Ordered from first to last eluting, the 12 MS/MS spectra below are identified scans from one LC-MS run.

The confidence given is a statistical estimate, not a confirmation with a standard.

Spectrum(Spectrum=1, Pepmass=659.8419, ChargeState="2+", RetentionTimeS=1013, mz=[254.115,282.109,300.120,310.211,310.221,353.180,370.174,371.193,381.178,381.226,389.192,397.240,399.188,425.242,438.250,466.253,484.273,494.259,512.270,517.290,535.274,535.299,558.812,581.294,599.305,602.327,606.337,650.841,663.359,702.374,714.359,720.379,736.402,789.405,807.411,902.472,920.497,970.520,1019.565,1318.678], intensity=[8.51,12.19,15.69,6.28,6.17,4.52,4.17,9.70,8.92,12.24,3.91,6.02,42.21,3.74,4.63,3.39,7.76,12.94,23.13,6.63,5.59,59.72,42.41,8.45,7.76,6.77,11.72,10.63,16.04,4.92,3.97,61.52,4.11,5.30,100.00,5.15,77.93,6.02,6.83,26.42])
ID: DSPVLSGGAPGPHK
Est. probability: 99%
Runners-up: -
Formula: C57H91N17O19
Measured neutral mass: 1317.669 Da
Assigned peaks: {"807.411": "y9", "920.497": "y10", "720.379": "y8", "535.299": "y5", "558.812": "y12++", "399.188": "b4", "1318.678": "precursor", "512.270": "b5", "663.359": "y7", "300.120": "b3", "494.259": "b5-H2O", "381.226": "y3", "282.109": "b3-H2O", "606.337": "y6", "650.841": "precursor-H2O++", "371.193": "a4", "381.178": "b4-H2O", "581.294": "b6-H2O", "484.273": "a5", "599.305": "b6", "1019.565": "y11", "602.327": "y13++", "310.211": "internal PVL", "789.405": "y9-H2O", "438.250": "y4", "389.192": "internal PGPH"}

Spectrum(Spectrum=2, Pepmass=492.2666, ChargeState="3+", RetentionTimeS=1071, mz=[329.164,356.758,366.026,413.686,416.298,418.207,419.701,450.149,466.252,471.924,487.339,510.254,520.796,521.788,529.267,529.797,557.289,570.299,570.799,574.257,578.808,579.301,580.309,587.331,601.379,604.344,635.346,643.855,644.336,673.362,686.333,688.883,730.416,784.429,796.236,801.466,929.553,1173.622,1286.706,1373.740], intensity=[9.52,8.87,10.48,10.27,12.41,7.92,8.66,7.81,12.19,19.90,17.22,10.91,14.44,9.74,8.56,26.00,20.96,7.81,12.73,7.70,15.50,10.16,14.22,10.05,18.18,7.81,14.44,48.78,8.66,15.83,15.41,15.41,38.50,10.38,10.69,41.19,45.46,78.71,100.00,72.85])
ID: TSLDEKAENALRK
Est. probability: 99%
Runners-up: -
Formula: C61H107N19O23
Measured neutral mass: 1473.778 Da
Assigned peaks: {"1286.706": "y11", "1173.622": "y10", "1373.740": "y12", "643.855": "y11++", "929.553": "y8", "801.466": "y7", "730.416": "y6", "529.797": "y9++", "601.379": "y5", "487.339": "y4", "578.808": "y10-NH3++", "520.796": "y9-H2O++", "635.346": "y11-NH3++", "416.298": "y3", "784.429": "y7-NH3"}

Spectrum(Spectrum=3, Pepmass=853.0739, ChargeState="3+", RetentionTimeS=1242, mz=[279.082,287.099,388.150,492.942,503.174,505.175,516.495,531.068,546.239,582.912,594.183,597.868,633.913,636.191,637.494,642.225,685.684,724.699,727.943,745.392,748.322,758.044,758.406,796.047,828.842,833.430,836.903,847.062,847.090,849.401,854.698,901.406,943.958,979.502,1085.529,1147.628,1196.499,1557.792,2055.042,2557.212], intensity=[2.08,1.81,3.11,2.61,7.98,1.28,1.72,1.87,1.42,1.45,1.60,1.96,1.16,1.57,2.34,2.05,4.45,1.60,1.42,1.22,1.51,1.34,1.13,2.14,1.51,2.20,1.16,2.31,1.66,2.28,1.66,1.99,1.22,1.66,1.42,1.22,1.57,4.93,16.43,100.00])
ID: GNDTDPATLDHHHTSTVAEGNVLR
Est. probability: 90%
Runners-up: -
Formula: C105H165N35O40
Measured neutral mass: 2556.200 Da
Assigned peaks: {"2557.212": "precursor", "2055.042": "y19", "503.174": "b5", "1557.792": "y14", "388.150": "b4", "847.062": "precursor-H2O+++", "796.047": "y22+++", "287.099": "b3", "979.502": "y18++", "748.322": "b14-NH3++", "1085.529": "y20++", "943.958": "y17++", "836.903": "y15++", "758.406": "y7"}

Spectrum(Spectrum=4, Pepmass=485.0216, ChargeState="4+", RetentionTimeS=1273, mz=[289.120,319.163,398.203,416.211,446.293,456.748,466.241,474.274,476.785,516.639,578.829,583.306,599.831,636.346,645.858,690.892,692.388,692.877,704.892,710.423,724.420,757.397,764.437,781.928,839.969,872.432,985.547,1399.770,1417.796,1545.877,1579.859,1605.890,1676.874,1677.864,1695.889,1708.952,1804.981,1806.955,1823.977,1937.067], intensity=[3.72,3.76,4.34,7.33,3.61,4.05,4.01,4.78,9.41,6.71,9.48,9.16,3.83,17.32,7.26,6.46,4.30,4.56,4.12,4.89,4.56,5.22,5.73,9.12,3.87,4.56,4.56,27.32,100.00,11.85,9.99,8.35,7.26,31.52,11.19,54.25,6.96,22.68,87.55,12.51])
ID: IDYKPRPDLVRPAPGDK
Est. probability: 90%
Runners-up: -
Formula: C87H141N25O25
Measured neutral mass: 1936.057 Da
Assigned peaks: {"1417.796": "y13", "1823.977": "y16", "1708.952": "y15", "1399.770": "y13-H2O", "1806.955": "y16-NH3", "1937.067": "precursor", "1545.877": "y14", "476.785": "y9++", "416.211": "y4", "764.437": "y14-H2O++", "398.203": "y4-H2O", "456.748": "y16++++", "466.241": "internal PRPD", "319.163": "y3"}

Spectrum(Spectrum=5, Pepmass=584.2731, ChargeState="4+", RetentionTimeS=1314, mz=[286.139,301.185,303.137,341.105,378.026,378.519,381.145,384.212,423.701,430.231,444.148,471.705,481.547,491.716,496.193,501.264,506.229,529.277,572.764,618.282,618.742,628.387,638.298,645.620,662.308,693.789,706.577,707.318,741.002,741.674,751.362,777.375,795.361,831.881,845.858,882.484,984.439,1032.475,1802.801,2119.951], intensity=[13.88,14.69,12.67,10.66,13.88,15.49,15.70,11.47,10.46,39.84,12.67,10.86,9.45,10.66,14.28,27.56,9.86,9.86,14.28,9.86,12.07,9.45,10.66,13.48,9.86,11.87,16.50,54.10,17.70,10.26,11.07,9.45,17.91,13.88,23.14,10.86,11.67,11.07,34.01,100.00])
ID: LTPGYHGFHVHENPSC[+57.0215]APGEK
Est. probability: 90%
Runners-up: -
Formula: C103H148N30O31S
Measured neutral mass: 2333.063 Da
Assigned peaks: {"2119.951": "y19", "707.318": "y19+++", "430.231": "y4", "1802.801": "y16", "501.264": "y5", "741.002": "y20+++", "471.705": "y9-NH3++"}

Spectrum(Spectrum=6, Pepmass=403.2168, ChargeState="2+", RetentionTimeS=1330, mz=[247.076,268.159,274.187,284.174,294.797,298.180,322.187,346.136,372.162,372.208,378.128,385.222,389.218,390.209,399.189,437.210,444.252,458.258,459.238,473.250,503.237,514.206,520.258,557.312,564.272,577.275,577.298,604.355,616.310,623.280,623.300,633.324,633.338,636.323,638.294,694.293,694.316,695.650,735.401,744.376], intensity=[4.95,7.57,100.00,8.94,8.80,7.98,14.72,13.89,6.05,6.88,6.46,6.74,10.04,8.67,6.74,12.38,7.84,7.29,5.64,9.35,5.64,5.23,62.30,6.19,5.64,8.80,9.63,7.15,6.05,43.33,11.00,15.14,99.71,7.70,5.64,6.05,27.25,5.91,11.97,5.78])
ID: ATLMDVR
Est. probability: 99%
Runners-up: -
Formula: C33H60N10O11S
Measured neutral mass: 804.419 Da
Assigned peaks: {"274.187": "y2", "633.338": "y5", "520.258": "y4", "389.218": "y3", "616.310": "y5-NH3", "503.237": "y4-NH3", "247.076": "internal MD"}

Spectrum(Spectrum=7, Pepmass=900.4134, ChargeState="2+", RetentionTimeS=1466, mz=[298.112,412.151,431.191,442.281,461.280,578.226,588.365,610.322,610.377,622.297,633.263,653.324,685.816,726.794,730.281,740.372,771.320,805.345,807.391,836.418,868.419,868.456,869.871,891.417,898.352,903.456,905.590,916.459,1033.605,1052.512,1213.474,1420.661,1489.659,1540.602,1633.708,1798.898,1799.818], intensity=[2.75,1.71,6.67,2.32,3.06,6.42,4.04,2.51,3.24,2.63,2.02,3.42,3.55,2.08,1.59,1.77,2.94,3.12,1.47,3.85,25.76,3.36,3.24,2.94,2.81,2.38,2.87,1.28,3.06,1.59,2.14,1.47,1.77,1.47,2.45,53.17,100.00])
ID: APFDM[+15.9949]ATM[+15.9949]EADKEAIK
Est. probability: 90%
Runners-up: -
Formula: C76H122N18O28S2
Measured neutral mass: 1798.812 Da
Assigned peaks: {"1799.818": "precursor", "868.419": "precursor-CH4SO++", "431.191": "b4", "578.226": "b5", "588.365": "y5", "891.417": "precursor-H2O++", "726.794": "b13-NH3++", "1420.661": "y13-CH4SO", "1540.602": "b14"}

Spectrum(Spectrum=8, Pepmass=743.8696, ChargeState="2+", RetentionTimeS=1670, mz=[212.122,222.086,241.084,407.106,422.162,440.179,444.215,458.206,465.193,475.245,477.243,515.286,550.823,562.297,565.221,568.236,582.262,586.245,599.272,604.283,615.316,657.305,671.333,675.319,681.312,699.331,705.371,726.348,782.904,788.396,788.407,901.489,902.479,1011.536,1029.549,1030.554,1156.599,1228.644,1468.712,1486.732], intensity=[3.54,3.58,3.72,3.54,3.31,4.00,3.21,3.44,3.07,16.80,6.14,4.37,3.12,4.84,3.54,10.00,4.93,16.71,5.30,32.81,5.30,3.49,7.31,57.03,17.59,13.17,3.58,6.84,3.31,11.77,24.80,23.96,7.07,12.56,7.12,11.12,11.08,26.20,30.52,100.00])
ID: EEAQQLLAEYHR
Est. probability: 99%
Runners-up: -
Formula: C64H99N19O22
Measured neutral mass: 1485.725 Da
Assigned peaks: {"1486.732": "precursor", "675.319": "y5", "604.283": "y4", "1228.644": "y10", "788.407": "y6", "901.489": "y7", "681.312": "b6-H2O", "475.245": "y3", "586.245": "b5", "699.331": "b6", "1011.536": "y8-H2O", "568.236": "b5-H2O", "671.333": "a6", "1029.549": "y8", "515.286": "y8++", "440.179": "b4-H2O", "241.084": "b2-H2O", "657.305": "y5-H2O"}

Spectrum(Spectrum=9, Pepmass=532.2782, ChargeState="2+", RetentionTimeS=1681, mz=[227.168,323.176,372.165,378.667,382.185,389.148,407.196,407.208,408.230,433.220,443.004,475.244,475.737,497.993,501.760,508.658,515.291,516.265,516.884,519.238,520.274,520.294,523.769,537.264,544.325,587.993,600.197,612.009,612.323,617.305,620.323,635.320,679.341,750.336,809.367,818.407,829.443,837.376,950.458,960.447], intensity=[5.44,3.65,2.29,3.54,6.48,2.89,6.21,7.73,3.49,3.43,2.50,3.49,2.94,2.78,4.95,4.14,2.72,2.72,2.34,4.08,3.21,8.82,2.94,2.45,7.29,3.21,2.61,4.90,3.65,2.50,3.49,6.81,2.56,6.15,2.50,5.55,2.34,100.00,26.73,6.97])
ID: IISDDLTMR
Est. probability: 99%
Runners-up: -
Formula: C44H78N12O16S
Measured neutral mass: 1062.542 Da
Assigned peaks: {"837.376": "y7", "950.458": "y8", "520.294": "y4", "407.208": "y3", "635.320": "y5", "750.336": "y6", "475.737": "y8++", "523.769": "precursor-NH3++", "617.305": "y5-H2O"}

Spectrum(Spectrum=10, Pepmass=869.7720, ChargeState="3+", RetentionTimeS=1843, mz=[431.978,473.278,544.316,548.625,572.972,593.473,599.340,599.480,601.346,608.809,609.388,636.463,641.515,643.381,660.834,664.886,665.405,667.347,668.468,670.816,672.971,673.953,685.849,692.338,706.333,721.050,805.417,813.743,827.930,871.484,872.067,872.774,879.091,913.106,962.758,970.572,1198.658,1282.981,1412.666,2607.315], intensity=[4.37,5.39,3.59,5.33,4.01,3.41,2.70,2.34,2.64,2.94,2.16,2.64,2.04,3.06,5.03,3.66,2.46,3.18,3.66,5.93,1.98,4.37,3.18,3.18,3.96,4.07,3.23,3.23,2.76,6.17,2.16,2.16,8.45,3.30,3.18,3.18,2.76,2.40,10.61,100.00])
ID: VNAGPNHQHEAQQPEVLDVAALNR
Est. probability: 90%
Runners-up: -
Formula: C110H175N37O37
Measured neutral mass: 2606.294 Da
Assigned peaks: {"871.484": "y8", "473.278": "y4", "706.333": "b13++", "544.316": "y5", "970.572": "y9", "643.381": "y6"}

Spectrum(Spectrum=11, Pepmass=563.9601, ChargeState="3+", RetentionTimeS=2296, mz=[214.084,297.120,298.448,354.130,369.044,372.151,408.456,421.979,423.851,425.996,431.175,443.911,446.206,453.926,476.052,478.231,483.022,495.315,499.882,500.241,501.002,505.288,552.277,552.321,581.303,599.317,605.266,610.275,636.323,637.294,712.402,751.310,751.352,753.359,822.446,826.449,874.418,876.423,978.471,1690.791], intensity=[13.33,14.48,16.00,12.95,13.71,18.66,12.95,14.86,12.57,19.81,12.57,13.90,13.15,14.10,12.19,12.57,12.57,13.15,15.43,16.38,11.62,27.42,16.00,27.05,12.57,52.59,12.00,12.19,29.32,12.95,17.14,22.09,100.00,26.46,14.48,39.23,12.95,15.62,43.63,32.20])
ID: VKDAAGGLNIDMNMLK
Est. probability: 90%
Runners-up: -
Formula: C71H124N20O23S2
Measured neutral mass: 1688.858 Da
Assigned peaks: {"751.352": "y6", "599.317": "b7", "978.471": "y8", "826.449": "b9", "636.323": "y5", "505.288": "y4", "712.402": "b8", "581.303": "b7-H2O"}

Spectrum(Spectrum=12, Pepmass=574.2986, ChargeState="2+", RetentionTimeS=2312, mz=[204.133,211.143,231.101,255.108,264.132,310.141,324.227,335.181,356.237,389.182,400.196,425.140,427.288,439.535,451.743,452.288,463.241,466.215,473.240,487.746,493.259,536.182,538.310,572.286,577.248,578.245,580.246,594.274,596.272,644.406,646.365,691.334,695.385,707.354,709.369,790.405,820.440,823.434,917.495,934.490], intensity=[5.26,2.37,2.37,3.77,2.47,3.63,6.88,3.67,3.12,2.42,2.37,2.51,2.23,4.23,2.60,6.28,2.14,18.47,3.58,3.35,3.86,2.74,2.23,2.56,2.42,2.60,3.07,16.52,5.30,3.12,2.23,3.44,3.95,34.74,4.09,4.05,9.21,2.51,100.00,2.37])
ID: ETPILQMMGK
Est. probability: 99%
Runners-up: -
Formula: C49H86N12O15S2
Measured neutral mass: 1146.583 Da
Assigned peaks: {"917.495": "y8", "707.354": "y6", "466.215": "y4", "594.274": "y5", "820.440": "y7", "324.227": "internal PIL", "452.288": "internal PILQ", "204.133": "y2", "335.181": "y3", "310.141": "b3-H2O", "577.248": "y5-NH3", "211.143": "internal PI", "231.101": "b2"}

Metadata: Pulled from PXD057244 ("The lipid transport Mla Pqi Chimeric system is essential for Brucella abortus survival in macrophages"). The sample derives from Brucella abortus. The study characterises Mpc, a lipid transport complex with homology to the Mla and Pqi systems, in Brucella abortus, looking at its roles in envelope stress tolerance, macrophage survival and outer membrane vesicle lipid composition. This proteomics dataset is a Strep-tag pull-down of MpcA from a strain carrying chromosomal MpcA-StrepTag, used to identify its interaction partners. The sample: material: cell lysate; extract: Strep-tag affinity pull-down of MpcA (MagStrep XT beads). The protease here was trypsin. Acquisition was done on timsTOF Pro.